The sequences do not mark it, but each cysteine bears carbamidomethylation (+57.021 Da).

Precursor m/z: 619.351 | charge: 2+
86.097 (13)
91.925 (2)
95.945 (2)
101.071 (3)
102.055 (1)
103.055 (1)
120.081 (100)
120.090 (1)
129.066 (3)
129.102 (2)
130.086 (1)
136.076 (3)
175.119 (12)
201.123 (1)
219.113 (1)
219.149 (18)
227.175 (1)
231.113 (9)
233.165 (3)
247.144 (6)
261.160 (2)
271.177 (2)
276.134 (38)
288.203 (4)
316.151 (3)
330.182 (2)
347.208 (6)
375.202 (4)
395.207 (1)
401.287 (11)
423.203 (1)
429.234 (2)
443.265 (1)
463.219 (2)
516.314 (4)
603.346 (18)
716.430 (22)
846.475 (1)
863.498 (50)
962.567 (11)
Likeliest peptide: GAFVFLSDLIR - 99%
Mods: none
Chemical formula: C59H92N14O15
Intensity explained: 92%
Bonds covered: 9 of 10
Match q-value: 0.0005
Residues whose order the peaks leave open: G1-A2
Peak annotations: 86.097 [L/I immonium], 101.071 [a2], 120.081 [F immonium], 129.066 [b2], 175.119 [y1], 201.123 [internal LS], 219.113 [internal AF], 219.149 [internal FV-CO], 227.175 [internal LI], 233.165 [internal FL-CO], 247.144 [internal FV], 261.160 [internal FL], 271.177 [y2-NH3], 276.134 [b3], 288.203 [y2], 316.151 [internal LSD], 347.208 [a4], 375.202 [b4], 401.287 [y3], 429.234 [internal LSDL], 463.219 [internal FLSD], 516.314 [y4], 603.346 [y5], 716.430 [y6], 846.475 [y7-NH3], 863.498 [y7], 962.567 [y8]

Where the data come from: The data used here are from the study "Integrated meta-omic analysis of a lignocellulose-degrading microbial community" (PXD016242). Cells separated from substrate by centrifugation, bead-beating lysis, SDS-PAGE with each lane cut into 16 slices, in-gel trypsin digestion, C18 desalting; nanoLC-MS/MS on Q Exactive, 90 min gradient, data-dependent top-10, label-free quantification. The sample: organism: SEM1b microbial consortium (Ruminiclostridium thermocellum, Coprothermobacter proteolyticus, Methanothermobacter thermautotrophicus and others); material: cells from culture; medium: spruce cellulose medium; time: 13 h. Digestion enzyme: trypsin. Spectra from Q Exactive, fragmentation method HCD.